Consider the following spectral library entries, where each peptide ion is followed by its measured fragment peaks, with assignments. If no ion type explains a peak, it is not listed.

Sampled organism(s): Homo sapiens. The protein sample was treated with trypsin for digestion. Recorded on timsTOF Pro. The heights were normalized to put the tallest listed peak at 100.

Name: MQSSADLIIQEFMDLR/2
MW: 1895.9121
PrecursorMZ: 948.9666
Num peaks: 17
288.208 12 y2
403.228 14 y3
416.166 21 b4-H2O
534.280 28 y4
620.233 53 b6
681.350 41 y5
715.311 14 b7-H2O
716.301 17 b7-NH3
733.316 16 b7
828.392 18 b8-H2O
846.399 30 b8
938.435 95 y7
941.484 52 b9-H2O
959.488 64 b9
1051.523 100 y8
1164.609 43 y9
1637.802 17 y14
How sure: very strong, 99%

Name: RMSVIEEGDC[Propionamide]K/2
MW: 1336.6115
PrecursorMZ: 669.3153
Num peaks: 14
321.161 10 y2
446.253 4 a4
474.251 2 b4
493.207 3 y4
559.340 1 a5
587.337 6 b5
622.252 4 y5
688.385 2 a6
716.379 3 b6
817.424 2 a7
845.417 3 b7
1000.437 3 b9-NH3
1017.468 22 b9
1337.620 100 prec
How sure: very strong, 99%

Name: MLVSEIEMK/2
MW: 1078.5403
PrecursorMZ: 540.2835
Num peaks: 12
217.140 9 a2
278.151 9 y2
389.182 8 y3-H2O
407.198 18 y3
459.210 13 SEIE internal
520.279 18 y4
649.321 15 y5
718.340 3 y6-H2O
736.354 88 y6
817.414 7 y7-H2O
835.423 100 y7
948.502 30 y8
How sure: very strong, 99%

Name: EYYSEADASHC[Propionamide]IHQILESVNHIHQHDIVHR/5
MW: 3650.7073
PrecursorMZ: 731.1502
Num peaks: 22
265.121 31 a2
438.165 26 b3-H2O
524.334 21 y4
577.815 14 y9^2
639.354 33 y5
776.414 19 y6
1041.532 45 y8
1405.710 20 y11
1591.818 15 y13
1720.848 30 y14
1833.944 42 y15
1947.034 19 y16
2057.097 16 y17-H2O
2212.143 18 y18
2776.367 18 y23-H2O
2909.445 30 y24
2980.481 79 y25
3109.534 42 y26
3178.548 43 y27-H2O
3196.552 100 y27
3359.633 67 y28
3522.699 19 y29
How sure: very strong, 99%